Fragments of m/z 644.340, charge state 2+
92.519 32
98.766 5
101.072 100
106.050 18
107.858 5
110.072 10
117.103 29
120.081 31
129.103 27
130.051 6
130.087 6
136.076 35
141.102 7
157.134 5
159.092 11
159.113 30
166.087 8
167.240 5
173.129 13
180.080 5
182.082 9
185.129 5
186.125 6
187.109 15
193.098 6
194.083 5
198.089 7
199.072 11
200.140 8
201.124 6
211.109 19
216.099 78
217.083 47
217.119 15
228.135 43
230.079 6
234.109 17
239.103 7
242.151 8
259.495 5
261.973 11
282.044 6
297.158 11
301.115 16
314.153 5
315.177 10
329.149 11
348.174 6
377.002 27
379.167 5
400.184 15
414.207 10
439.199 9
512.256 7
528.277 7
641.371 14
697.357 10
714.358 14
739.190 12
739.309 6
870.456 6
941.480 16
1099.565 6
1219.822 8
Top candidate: VQWKVDNALQS
Probability: 99%
Chemical formula: C57H90N16O18 | Measured neutral mass: 1286.665 Da | Specificity: one end was not made by the enzyme
Peak annotations:
92.519 32 ?
98.766 5 ?
101.072 100 imm Q
106.050 18 y(1)
107.858 5 ?
110.072 10 ?
117.103 29 ?
120.081 31 ?
129.103 27 ?
130.051 6 ?
130.087 6 ?
136.076 35 ?
141.102 7 ?
157.134 5 ?
159.092 11 imm W
159.113 30 ?
166.087 8 ?
167.240 5 ?
173.129 13 ?
180.080 5 ?
182.082 9 ?
185.129 5 ?
186.125 6 ?
187.109 15 ?
193.098 6 ?
194.083 5 ?
198.089 7 ?
199.072 11 ?
200.140 8 a(2)
201.124 6 ?
211.109 19 b(2)-NH3
216.099 78 y(2)-H2O
217.083 47 y(2)-NH3
217.119 15 ?
228.135 43 b(2)
230.079 6 ?
234.109 17 y(2)
239.103 7 ?
242.151 8 ?
259.495 5 ?
261.973 11 ?
282.044 6 ?
297.158 11 ?
301.115 16 internal-DNA
314.153 5 ?
315.177 10 ?
329.149 11 internal-VDN
348.174 6 ?
377.002 27 ?
379.167 5 ?
400.184 15 internal-VDNA
414.207 10 b(3)
439.199 9 ?
512.256 7 ?
528.277 7 ?
641.371 14 b(5)
697.357 10 ?
714.358 14 ?
739.190 12 ?
739.309 6 ?
870.456 6 b(7)
941.480 16 b(8)
1099.565 6 ?
1219.822 8 ?

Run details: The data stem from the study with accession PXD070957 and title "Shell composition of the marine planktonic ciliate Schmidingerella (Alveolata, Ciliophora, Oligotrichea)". Sample details: organism: Schmidingerella; strain: SPMC 176; material: shells; medium: artificial seawater with f/2 medium, fed Heterocapsa triquetra and Isochrysis galbana; extract: proteinase K then trypsin digest. Proteins were digested with trypsin. MS/MS on Q Exactive, fragmentation by HCD.